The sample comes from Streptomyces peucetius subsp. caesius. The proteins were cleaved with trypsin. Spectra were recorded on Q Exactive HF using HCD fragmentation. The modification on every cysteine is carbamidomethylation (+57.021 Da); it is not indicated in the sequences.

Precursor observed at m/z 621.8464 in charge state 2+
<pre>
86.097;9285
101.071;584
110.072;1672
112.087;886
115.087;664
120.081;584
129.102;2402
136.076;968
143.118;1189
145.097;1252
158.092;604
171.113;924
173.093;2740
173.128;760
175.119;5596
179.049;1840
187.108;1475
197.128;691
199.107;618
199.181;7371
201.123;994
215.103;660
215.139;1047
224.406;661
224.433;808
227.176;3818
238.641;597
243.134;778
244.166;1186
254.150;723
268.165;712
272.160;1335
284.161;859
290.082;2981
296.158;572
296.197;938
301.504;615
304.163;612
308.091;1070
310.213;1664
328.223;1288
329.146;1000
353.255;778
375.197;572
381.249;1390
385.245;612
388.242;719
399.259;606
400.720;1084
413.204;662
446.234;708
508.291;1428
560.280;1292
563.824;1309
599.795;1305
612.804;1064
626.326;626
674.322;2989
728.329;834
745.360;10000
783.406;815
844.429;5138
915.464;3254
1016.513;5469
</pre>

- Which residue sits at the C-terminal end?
  R, arginine.

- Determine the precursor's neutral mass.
  It comes to 1241.678 Da, via (m/z − 1.00728) × 2.

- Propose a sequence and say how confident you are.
  LLTAVANNAAER (confidence 0.99)

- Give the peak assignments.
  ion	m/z
y1	175.119
y2	304.163
y3	375.197
y4	446.234
y5	560.280
y6	674.322
y7	745.360
y8	844.429
y9	915.464
y10	1016.513
b2	227.176
b3	328.223
b4	399.259
y1-17	158.092
y7-17	728.329
b3-18	310.213
b4-18	381.249
a2	199.181
int. AV-28	143.118
int. TA-28	145.097
int. AV	171.113
int. TA	173.093
int. LT-18	197.128
int. LT	215.139
int. TAV-18	254.150
int. TAV	272.160
int. LTAV	385.245
Imm-L/I	86.097
Imm-R-17	112.087

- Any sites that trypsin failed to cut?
  Count: 0.